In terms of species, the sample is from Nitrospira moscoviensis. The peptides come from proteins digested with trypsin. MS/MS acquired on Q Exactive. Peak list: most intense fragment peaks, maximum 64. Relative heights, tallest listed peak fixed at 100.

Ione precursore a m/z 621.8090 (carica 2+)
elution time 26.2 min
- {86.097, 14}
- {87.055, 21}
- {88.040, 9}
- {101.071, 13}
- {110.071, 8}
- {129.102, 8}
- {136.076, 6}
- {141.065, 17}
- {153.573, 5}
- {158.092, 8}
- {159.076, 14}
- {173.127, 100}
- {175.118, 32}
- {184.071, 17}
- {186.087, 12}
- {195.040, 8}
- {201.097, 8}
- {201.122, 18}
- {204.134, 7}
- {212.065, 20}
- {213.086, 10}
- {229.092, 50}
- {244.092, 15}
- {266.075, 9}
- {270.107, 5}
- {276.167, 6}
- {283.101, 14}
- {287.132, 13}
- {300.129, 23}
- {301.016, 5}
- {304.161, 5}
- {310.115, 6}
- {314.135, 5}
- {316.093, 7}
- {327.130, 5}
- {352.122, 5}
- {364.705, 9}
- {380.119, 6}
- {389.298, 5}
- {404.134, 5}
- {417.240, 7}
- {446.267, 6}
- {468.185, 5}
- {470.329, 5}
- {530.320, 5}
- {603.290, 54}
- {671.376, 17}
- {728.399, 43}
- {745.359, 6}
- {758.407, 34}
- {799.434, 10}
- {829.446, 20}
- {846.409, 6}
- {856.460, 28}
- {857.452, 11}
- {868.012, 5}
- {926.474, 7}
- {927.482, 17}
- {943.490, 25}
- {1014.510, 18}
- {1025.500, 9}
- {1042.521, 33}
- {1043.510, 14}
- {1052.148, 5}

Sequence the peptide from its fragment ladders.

Precursor neutral mass is 1241.603 Da (m/z 621.8090, charge state 2+).

From the C-terminus, the y series, with water plus one proton (19.018) as its origin:
y1 175.118: +156.100 = R
y2 304.161: +129.043 = E
y3 417.240: +113.079 = L/I
y4 530.320: +113.080 = L/I
y ion 758.407: +228.087 = a gap that could be M + P, or N + N
y ion 829.446: +71.039 = A
y ion 943.490: +114.044 = N
The whole peptide (MH+) lies 299.12 above the last y ion, matching an open gap

b-ion series, N-terminus onward, starting at 1.007 (a proton):
b2 229.092: +228.085 = a gap that could be M + P, or N + N
b3 300.129: +71.037 = A

Sequence with mass gaps: [228.085 Da]ANA[228.087 Da]LLER. I and L are not distinguished.

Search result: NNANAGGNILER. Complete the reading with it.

228.085 Da is NN, whose residues add up to 228.086.
228.087 Da is GGN, whose residues add up to 228.086.
Its calculated mass is 1241.611 Da, and the precursor gives 1241.603.

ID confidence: 99%
Ions assigned: 86.097 (immonium L/I), 87.055 (a1), 158.092 (y1-NH3), 175.118 (y1), 186.087 (AGG internal), 201.097 (a2), 212.065 (b2-NH3), 229.092 (b2), 283.101 (b3-NH3), 287.132 (y2-NH3), 300.129 (b3), 304.161 (y2), 417.240 (y3), 468.185 (b5-NH3), 530.320 (y4), 758.407 (y7), 829.446 (y8), 926.474 (y9-NH3), 943.490 (y9)